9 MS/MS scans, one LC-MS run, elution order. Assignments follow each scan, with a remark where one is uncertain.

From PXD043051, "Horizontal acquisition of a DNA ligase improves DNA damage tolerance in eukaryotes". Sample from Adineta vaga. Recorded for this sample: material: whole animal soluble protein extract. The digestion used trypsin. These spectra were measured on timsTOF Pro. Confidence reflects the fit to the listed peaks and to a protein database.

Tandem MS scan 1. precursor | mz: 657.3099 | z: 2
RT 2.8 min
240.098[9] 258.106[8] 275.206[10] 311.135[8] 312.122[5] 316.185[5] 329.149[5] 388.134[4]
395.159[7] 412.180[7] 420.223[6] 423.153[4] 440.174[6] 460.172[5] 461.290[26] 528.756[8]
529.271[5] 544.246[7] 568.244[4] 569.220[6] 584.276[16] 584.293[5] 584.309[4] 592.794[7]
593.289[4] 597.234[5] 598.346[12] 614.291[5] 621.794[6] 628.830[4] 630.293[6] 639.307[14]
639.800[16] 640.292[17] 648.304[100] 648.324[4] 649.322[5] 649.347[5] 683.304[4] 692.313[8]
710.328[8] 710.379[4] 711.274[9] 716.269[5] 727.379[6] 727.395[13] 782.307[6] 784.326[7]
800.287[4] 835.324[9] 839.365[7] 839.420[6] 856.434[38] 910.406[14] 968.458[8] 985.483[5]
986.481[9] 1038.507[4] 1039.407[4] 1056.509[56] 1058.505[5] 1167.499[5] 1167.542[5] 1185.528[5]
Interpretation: unidentified

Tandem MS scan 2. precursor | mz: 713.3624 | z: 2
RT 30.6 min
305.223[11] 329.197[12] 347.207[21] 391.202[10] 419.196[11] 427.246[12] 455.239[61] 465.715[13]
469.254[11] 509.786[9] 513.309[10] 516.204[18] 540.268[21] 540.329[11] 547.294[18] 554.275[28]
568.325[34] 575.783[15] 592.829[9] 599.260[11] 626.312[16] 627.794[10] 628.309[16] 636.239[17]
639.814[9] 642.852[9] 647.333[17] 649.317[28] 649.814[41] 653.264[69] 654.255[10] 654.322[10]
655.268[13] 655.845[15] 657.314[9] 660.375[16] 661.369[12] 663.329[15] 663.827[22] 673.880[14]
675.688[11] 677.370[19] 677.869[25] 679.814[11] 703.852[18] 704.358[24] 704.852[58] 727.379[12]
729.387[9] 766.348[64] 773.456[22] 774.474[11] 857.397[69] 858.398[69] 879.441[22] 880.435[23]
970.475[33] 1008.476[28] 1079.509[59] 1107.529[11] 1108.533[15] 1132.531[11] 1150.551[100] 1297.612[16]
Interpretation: VAFHLGEGIC(+57.02)GHK via the M+1 peak
Confidence: 0.99
Alternative assignments: n/a
Ion assignments:
427.246: a4
455.239: b4
469.254: int AFHL
540.329: a5
554.275: y10++
568.325: b5
627.794: y11++
639.814: b12++
654.322: y12-H2O++
663.329: y12++
663.827: y12++ iso1
703.852: p-H2O++
704.358: p-NH3++
857.397: y8
858.398: y8 iso1
970.475: y9
1107.529: y10
1108.533: y10 iso1

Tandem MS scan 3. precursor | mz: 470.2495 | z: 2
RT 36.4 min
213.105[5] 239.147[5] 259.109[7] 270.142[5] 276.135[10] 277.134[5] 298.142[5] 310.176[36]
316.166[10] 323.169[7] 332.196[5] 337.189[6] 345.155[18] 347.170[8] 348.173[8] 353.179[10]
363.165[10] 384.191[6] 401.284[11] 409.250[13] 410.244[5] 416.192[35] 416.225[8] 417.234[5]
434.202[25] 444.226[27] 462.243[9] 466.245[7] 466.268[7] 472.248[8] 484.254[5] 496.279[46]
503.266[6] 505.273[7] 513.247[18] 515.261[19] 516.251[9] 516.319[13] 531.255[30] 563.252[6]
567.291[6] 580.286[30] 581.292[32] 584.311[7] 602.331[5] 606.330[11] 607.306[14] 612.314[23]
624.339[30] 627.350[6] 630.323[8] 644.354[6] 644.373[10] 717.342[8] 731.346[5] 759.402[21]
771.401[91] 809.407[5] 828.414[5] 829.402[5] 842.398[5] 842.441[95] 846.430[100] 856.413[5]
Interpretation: PAFQSVYK
Confidence: 0.99
Alternative assignments: n/a
Ion assignments:
276.135: int FQ
310.176: y2
316.166: b3
345.155: int FQS-H2O
347.170: int AFQ
363.165: int FQS
409.250: y3
434.202: int AFQS
444.226: b4
496.279: y4
513.247: b5-H2O
531.255: b5
602.331: a6
606.330: y5-H2O
607.306: y5-NH3
612.314: b6-H2O
624.339: y5
630.323: b6
771.401: y6
842.441: y7

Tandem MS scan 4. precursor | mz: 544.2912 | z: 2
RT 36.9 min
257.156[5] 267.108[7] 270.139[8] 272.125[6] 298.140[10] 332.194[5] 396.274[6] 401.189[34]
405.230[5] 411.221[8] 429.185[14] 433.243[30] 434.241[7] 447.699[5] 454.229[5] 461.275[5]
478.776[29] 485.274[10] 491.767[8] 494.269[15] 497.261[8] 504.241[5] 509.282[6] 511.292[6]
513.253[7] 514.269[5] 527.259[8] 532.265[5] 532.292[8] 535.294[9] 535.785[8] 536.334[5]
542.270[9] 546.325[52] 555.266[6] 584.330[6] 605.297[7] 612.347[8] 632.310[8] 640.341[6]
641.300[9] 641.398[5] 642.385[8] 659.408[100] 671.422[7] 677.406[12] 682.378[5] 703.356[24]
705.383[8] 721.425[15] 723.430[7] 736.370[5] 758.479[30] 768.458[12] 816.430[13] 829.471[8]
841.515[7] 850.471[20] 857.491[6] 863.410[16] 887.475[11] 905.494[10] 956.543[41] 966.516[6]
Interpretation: MDT(-18.01)VILTGQK
Confidence: 0.75
Alternative assignments: MD(-18.01)TVILTGQK (0.10)
The peaks do not settle the modification site.
Ion assignments for the leading candidate:
298.140: int DT(-18.01)V
332.194: y3
401.189: a4
429.185: b4
433.243: y4
478.776: y9++
514.269: a5
535.294: p-H2O++
535.785: p-NH3++
542.270: b5
546.325: y5
641.398: y6-H2O
642.385: y6-NH3
659.408: y6
758.479: y7
841.515: y8
956.543: y9

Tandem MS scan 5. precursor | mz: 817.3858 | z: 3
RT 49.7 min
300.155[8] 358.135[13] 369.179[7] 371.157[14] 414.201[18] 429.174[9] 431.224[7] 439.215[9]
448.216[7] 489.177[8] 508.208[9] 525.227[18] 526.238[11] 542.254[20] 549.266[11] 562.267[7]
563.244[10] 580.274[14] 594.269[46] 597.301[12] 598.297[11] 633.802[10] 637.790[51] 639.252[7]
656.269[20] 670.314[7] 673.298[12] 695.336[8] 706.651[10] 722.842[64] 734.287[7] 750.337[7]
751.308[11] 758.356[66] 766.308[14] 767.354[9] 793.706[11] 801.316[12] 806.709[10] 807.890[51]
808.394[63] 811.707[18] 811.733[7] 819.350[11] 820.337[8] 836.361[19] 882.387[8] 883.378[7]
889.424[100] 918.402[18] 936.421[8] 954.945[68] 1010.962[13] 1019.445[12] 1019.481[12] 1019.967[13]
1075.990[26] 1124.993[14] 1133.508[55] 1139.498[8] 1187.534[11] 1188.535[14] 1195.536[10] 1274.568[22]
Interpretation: no peptide assigned

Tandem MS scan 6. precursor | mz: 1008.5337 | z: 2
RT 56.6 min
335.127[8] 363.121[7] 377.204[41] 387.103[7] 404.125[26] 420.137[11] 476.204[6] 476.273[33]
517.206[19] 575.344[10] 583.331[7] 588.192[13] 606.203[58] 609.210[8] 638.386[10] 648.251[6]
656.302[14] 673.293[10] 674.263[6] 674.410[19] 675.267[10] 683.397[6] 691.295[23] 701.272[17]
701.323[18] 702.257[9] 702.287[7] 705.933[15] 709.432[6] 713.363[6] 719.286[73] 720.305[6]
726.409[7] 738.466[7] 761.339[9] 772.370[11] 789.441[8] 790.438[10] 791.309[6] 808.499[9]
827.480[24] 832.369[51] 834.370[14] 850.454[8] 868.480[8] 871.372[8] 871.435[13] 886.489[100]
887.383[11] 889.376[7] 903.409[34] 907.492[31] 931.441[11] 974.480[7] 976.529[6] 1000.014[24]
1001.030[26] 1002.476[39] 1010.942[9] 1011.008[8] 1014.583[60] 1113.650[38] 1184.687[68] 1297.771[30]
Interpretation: no reliable match

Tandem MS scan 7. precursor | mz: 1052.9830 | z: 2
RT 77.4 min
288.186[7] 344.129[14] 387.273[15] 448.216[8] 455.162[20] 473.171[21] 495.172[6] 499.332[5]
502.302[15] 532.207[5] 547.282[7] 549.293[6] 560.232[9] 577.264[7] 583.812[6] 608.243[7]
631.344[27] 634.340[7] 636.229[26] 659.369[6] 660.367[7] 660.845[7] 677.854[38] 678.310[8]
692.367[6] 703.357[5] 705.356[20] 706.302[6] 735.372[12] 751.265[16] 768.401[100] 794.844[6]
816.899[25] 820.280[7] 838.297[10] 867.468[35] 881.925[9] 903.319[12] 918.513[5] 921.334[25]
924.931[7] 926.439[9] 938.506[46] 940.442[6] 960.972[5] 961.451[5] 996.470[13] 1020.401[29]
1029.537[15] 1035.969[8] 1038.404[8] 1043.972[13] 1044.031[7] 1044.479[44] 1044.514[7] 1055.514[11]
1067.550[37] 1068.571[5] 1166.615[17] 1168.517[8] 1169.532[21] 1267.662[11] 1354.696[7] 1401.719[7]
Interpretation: C(+39.99)LSEYDSTVEAVHEDVIR
Confidence: 0.75
Alternative assignments: something unlisted (0.25)
Ion assignments:
344.129: b3
387.273: y3
455.162: b4-H2O
473.171: b4
495.172: int SEYD
502.302: y4
583.812: y10++
608.243: a5
631.344: y5
634.340: y11++
636.229: b5
677.854: y12++
735.372: y13++
751.265: b6
768.401: y6
816.899: y14++
820.280: b7-H2O
838.297: b7
867.468: y7
921.334: b8-H2O
924.931: y16++
938.506: y8
1020.401: b9-H2O
1038.404: b9
1043.972: p-H2O++
1044.479: p-NH3++
1067.550: y9
1166.615: y10
1267.662: y11
1354.696: y12

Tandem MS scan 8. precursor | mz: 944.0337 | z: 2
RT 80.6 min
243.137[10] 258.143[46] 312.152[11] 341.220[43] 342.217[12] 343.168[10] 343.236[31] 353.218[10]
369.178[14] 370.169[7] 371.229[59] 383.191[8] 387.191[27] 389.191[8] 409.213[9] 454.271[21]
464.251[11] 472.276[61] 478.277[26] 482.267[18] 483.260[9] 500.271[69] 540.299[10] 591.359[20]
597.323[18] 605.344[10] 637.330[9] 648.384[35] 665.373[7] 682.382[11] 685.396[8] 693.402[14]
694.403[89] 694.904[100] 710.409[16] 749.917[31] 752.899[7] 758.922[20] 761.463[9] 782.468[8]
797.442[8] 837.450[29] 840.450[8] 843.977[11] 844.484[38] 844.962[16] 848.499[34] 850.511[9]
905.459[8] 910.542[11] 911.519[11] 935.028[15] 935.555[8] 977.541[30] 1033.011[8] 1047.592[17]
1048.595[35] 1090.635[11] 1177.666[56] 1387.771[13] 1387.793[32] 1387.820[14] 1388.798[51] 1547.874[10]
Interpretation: SLGLEPISLESLGIHPPK
Confidence: 0.99
Alternative assignments: n/a
Ion assignments:
258.143: b3
341.220: y3
343.236: a4
353.218: b4-H2O
371.229: b4
387.191: int ESLG
472.276: a5
478.277: y4
482.267: b5-H2O
500.271: b5
540.299: int PISLE
591.359: y5
597.323: b6
648.384: y6
685.396: y13-H2O++
694.403: y13++
694.904: y13++ iso1
710.409: b7
749.917: y14-H2O++
758.922: y14++
761.463: y7
797.442: b8
843.977: y16++
848.499: y8
935.028: p-H2O++
977.541: y9
1090.635: y10
1177.666: y11
1387.793: y13
1388.798: y13 iso1

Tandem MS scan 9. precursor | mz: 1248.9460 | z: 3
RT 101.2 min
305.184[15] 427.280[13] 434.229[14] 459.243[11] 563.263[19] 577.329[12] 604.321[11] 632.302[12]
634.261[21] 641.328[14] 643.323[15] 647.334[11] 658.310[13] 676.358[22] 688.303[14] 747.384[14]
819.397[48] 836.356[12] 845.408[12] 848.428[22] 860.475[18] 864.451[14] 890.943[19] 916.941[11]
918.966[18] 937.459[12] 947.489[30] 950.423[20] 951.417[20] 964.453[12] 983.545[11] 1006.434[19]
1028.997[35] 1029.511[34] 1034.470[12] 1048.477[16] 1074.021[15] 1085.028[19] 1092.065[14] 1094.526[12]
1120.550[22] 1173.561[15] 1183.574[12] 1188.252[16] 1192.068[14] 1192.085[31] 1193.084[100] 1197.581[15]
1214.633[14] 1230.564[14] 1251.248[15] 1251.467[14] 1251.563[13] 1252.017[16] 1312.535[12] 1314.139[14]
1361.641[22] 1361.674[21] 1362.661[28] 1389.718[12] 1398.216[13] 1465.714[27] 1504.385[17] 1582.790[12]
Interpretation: unassigned